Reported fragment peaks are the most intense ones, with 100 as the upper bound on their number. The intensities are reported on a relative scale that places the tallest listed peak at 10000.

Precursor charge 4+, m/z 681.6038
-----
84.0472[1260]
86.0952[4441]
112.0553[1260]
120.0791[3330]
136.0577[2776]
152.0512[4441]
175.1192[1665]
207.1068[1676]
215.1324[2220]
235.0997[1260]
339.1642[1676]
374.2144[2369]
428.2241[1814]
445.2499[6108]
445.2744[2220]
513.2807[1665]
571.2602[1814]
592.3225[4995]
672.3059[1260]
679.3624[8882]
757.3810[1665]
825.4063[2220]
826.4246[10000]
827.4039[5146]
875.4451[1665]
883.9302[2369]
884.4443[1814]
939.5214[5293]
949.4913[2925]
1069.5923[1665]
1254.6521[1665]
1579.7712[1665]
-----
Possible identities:
1. AAEQLEKEGINC(+57.02)NLTLLFSFAQAR - 90%
Calculated mass: 2722.3749 Da; Error: +4.1 ppm; Matched intensity: 67%; Bonds covered: 8 of 23; Precursor neutral mass: 2722.386 Da; Residues whose order the peaks leave open: A1-C12, N13-L16, Q22-A23
What each peak is: 826.4246 = y7, 679.3624 = y6, 445.2499 = y4, 939.5214 = y8, 827.4039 = b15-H2O²⁺, 592.3225 = y5, 86.0952 = imm. L/I, 120.0791 = imm. F, 949.4913 = b17²⁺, 374.2144 = y3, 883.9302 = b16-H2O²⁺, 428.2241 = y4-NH3, 884.4443 = b16-NH3²⁺, 175.1192 = y1, 875.4451 = y15-H2O²⁺, 672.3059 = b12²⁺

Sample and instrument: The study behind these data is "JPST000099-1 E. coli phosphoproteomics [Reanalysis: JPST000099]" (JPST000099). Biological source: Escherichia coli. Sample conditions: extract: phosphopeptide enrichment. Digestion protease: trypsin. Acquisition instrument: TripleTOF 5600.